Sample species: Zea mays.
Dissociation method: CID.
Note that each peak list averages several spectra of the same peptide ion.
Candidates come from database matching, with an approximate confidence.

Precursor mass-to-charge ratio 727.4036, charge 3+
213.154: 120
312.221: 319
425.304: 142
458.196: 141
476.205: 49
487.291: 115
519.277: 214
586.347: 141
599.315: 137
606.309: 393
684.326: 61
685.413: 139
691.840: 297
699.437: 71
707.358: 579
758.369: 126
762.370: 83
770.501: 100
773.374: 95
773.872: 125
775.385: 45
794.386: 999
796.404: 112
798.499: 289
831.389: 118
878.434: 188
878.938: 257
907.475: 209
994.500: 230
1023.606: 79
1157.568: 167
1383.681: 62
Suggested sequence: LVVLPLYPQYSISTSGSSIR
Probability: 99%
Modified residues: none
Chemical formula: C100H162N24O30
Calculated monoisotopic mass: 2179.1889 Da
Fragment matches: 213.154 = b2, 312.221 = b3, 425.304 = b4, 476.205 = internal PQYS, 519.277 = y5, 599.315 = internal PLYPQ, 606.309 = y6, 691.840 = y13++, 707.358 = y7, 762.370 = internal PLYPQY, 770.501 = a7, 773.374 = y14++, 773.872 = y14++ 13C, 794.386 = y8, 798.499 = b7, 878.434 = y16++, 878.938 = y16++ 13C, 907.475 = y9, 994.500 = y10, 1023.606 = b9, 1157.568 = y11